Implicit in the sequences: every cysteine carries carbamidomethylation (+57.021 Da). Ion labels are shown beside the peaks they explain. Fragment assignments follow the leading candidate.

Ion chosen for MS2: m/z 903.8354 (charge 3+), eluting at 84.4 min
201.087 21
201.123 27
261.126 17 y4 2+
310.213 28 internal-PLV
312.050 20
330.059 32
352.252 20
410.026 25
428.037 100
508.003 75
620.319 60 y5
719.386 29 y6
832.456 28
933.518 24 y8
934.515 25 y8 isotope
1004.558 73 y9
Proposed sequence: AGKPLVIIAEDVEGEALATLVVNTMR 60%; else something else 40%

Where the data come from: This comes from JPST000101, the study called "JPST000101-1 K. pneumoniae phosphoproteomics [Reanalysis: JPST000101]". Biological source: Klebsiella pneumoniae. Conditions of this sample: extract: phosphopeptide enrichment. Proteins were subjected to digestion with trypsin. The measurements were made on TripleTOF 5600.